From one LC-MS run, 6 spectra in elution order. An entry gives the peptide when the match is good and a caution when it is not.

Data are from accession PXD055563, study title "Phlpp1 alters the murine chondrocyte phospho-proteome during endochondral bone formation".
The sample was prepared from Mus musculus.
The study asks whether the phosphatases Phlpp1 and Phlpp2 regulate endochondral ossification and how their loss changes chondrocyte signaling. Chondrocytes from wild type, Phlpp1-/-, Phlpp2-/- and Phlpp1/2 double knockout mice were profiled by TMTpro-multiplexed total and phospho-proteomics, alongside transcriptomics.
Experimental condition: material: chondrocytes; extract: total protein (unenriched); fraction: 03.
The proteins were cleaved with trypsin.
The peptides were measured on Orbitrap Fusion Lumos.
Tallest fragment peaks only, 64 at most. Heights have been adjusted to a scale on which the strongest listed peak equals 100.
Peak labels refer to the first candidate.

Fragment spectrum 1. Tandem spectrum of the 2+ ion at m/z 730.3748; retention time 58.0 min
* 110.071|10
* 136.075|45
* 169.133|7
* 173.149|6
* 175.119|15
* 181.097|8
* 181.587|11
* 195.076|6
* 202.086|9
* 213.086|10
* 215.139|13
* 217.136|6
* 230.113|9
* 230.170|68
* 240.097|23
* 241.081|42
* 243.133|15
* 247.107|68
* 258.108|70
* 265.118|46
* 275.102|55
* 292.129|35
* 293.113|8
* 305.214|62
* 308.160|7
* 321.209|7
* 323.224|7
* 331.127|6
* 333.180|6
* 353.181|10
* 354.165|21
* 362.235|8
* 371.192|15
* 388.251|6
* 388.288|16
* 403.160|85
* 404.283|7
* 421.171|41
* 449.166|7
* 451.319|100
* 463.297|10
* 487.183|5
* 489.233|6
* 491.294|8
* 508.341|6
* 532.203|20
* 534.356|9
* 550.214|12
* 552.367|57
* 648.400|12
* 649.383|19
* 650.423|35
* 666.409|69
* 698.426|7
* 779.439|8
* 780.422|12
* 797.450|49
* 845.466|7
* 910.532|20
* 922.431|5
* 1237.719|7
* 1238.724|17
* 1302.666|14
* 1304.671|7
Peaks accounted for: 451.319 (y1 +K(tmtpro)), 552.367 (y2 +T), 666.409 (y3 +N), 797.450 (y4 +M), 910.532 (y5 +L), 293.113 (b2 +EY), 421.171 (b3 +Q), 550.214 (b4 +E), 534.356 (y2-H2O), 648.400 (y3-H2O), 649.383 (y3-NH3), 779.439 (y4-H2O), 780.422 (y4-NH3), 275.102 (b2-H2O), 403.160 (b3-H2O), 532.203 (b4-H2O), 265.118 (a2), 215.139 (int. EL-CO), 230.113 (int. QE-CO), 240.097 (int. QE-H2O), 243.133 (int. EL), 258.108 (int. QE), 292.129 (int. YQ), 353.181 (int. QEL-H2O), 371.192 (int. QEL), 136.075 (imm. Y), 305.214 (intact tag)
First choice: EYQELMNTK(tmtpro) (confidence 99%)
Mods: a TMTpro tag on K9
Mass error: +0.1 ppm

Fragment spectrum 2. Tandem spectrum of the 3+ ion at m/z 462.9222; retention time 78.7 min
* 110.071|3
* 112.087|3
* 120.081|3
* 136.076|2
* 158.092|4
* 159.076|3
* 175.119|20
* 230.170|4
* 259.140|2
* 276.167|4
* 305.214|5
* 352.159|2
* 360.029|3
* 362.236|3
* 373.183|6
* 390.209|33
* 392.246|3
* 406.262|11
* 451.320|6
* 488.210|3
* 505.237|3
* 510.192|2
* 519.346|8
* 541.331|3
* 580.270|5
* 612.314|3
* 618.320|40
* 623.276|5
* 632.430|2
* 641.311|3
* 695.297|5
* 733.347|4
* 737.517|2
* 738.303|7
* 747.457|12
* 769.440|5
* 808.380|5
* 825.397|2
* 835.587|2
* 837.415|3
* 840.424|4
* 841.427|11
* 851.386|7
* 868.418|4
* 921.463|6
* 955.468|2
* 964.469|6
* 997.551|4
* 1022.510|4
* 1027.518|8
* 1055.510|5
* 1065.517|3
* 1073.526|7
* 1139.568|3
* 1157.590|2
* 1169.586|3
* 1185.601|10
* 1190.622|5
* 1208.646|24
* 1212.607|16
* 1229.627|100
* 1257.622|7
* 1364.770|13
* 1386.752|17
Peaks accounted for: 175.119 (y1 +R), 276.167 (y2 +T), 390.209 (y3 +N), 505.237 (y4 +D), 618.320 (y5 +I), 868.418 (y7 +LD(na)), 406.262 (b1 +(tmtpro)-T), 519.346 (b2 +L), 632.430 (b3 +L), 769.440 (b4 +D(na)), 997.551 (b6 +ID), 158.092 (y1-NH3), 259.140 (y2-NH3), 373.183 (y3-NH3), 488.210 (y4-NH3), 738.303 (y6-NH3), 851.386 (y7-NH3), 964.469 (y8-NH3), 1386.752 (precursor), 112.087 (imm. R-NH3), 305.214 (intact tag)
First choice: (tmtpro)-TLLDIDNTR, carrying a sodium ion in place of a proton (+21.982 Da) at an undetermined site (confidence 90%)

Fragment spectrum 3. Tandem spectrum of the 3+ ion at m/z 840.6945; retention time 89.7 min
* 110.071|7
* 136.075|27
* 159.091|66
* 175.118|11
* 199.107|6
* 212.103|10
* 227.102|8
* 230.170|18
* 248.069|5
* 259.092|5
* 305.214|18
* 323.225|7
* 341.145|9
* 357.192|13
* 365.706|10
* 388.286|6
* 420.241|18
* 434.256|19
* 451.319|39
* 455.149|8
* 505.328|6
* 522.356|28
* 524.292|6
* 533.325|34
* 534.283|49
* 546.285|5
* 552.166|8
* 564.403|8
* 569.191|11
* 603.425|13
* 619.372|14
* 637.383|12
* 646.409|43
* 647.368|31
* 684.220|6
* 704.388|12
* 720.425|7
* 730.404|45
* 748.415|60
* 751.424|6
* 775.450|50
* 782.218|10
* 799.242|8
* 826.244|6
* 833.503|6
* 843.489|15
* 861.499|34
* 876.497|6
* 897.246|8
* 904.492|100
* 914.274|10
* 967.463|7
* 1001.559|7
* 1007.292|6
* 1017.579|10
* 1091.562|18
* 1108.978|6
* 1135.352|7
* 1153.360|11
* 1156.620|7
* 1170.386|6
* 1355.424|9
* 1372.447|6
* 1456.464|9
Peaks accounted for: 455.149 (y4), 569.191 (y6 +GG), 684.220 (y7 +D), 799.242 (y8 +D), 914.274 (y9 +D), 1170.386 (y11 +QQ), 1372.447 (y13 +SD), 420.241 (b1 +(tmtpro)-D), 534.283 (b2 +N), 647.368 (b3 +L), 748.415 (b4 +T), 861.499 (b5 +L), 552.166 (y6-NH3), 782.218 (y8-NH3), 897.246 (y9-NH3), 1153.360 (y11-NH3), 1355.424 (y13-NH3), 1456.464 (y14-NH3), 730.404 (b4-H2O), 843.489 (b5-H2O), 619.372 (a3), 833.503 (a5), 159.091 (imm. W), 305.214 (intact tag)
First choice: (tmtpro)-DNLTLWTSDQQDDDGGEGNN and a sodium ion in place of a proton (+21.982 Da), position not fixed by the fragments (confidence 90%)

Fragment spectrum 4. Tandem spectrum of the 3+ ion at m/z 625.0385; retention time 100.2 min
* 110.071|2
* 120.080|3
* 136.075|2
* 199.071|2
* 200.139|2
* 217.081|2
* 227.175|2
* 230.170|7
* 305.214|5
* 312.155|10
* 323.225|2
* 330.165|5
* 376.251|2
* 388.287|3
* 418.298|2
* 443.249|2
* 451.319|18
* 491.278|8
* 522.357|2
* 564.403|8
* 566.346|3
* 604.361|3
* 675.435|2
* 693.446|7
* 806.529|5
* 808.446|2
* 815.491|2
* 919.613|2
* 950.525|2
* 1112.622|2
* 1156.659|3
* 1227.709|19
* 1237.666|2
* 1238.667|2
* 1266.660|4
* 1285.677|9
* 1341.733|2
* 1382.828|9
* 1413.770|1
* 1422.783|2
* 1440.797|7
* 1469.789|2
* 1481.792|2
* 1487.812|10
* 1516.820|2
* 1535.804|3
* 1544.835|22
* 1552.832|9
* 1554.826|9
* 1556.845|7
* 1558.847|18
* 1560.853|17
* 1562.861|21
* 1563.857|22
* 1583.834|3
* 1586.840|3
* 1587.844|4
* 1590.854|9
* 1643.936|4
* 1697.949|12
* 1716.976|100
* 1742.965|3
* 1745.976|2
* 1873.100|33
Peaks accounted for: no ion series assigned
First choice: unknown

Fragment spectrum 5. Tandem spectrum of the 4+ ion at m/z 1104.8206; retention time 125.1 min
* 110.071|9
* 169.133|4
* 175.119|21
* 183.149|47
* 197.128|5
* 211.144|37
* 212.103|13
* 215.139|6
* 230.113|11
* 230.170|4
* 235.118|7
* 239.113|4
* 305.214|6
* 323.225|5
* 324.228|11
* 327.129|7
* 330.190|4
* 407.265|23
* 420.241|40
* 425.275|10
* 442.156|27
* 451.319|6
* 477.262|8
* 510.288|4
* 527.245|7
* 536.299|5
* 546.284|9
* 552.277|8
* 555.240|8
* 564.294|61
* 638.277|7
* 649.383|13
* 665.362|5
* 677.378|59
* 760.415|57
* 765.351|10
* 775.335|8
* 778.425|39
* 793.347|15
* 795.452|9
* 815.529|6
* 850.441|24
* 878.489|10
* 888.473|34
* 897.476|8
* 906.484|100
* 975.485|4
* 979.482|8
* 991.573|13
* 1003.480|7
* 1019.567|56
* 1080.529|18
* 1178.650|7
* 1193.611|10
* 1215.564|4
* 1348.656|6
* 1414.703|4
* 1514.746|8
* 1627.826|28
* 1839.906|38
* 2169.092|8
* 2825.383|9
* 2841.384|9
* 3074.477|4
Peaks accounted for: 175.119 (y1 +R), 552.277 (y4 +YVD), 665.362 (y5 +I), 850.441 (y7 +GQ), 979.482 (y8 +E), 1080.529 (y9 +T), 1193.611 (y10 +I), 1514.746 (y13 +TGY), 1627.826 (y14 +L), 1839.906 (y16 +PD), 3074.477 (y27), 420.241 (b1 +(tmtpro)-N(deam)), 477.262 (b2 +G), 564.294 (b3 +S), 677.378 (b4 +I), 778.425 (b5 +T), 906.484 (b6 +Q), 1019.567 (b7 +I), 2169.092 (y19-H2O), 546.284 (b3-H2O), 760.415 (b5-H2O), 888.473 (b6-H2O), 536.299 (a3), 649.383 (a4), 878.489 (a6), 991.573 (a7), 183.149 (int. IP-CO), 197.128 (int. IT-H2O), 211.144 (int. IP), 212.103 (int. PN), 215.139 (int. IT), 230.113 (int. TQ), 235.118 (int. HP), 239.113 (int. TH), 324.228 (int. IPI), 327.129 (int. PND), 425.275 (int. PILT), 442.156 (int. PNDD), 555.240 (int. PNDDI), 110.071 (imm. H), 305.214 (intact tag)
First choice: (tmtpro)-N(deam)GSITQIPILTMPNDDITHPIPDLTGYITEGQIYVDR (confidence 99%)
Mods: a TMTpro tag on the N-terminus and deamidation on N1
Mass error: +0.0 ppm

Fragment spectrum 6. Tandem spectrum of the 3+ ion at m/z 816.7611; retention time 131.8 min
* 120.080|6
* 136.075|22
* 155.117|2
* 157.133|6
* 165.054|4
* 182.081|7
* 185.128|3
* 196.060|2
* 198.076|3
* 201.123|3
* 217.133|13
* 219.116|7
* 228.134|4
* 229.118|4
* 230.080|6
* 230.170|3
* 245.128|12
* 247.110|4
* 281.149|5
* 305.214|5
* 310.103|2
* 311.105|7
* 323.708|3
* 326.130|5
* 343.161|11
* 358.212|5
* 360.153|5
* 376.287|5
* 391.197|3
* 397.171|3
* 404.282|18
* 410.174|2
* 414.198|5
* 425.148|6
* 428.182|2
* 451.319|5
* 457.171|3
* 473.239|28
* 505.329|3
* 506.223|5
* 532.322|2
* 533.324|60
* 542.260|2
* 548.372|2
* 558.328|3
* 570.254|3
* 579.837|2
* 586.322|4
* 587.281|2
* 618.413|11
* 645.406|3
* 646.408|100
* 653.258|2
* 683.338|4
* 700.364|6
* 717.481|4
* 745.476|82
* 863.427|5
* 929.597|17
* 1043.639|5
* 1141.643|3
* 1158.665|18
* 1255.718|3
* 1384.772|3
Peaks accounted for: 182.081 (y1 +Y), 281.149 (y2 +V), 428.182 (y3 +M(ox)), 404.282 (b1 +(tmtpro)-V), 533.324 (b2 +E), 646.408 (b3 +I), 745.476 (b4 +V), 929.597 (b6 +AI), 1043.639 (b7 +N), 1158.665 (b8 +D), 1255.718 (b9 +P), 410.174 (y3-H2O), 1141.643 (b8-NH3), 1384.772 (b10-H2O), 376.287 (a1), 505.329 (a2), 618.413 (a3), 717.481 (a4), 157.133 (int. AI-CO), 185.128 (int. AI), 201.123 (int. ID-CO), 217.133 (int. PF-CO), 219.116 (int. M(ox)V-CO), 228.134 (int. IN), 229.118 (int. ID), 245.128 (int. PF), 247.110 (int. M(ox)V), 311.105 (int. YM(ox)), 343.161 (int. IND), 358.212 (int. PFI), 360.153 (int. DPF), 391.197 (int. LNY), 414.198 (int. AIND), 425.148 (int. NYM(ox)), 473.239 (int. DPFI), 506.223 (int. DLNY), 586.322 (int. PFIDL), 700.364 (int. PFIDLN), 120.080 (imm. F), 136.075 (imm. Y), 305.214 (intact tag)
First choice: (tmtpro)-VEIVAINDPFIDLNYM(ox)VY (confidence 99%)
Mods: a TMTpro tag on the N-terminus and oxidation on M16
Mass error: -0.2 ppm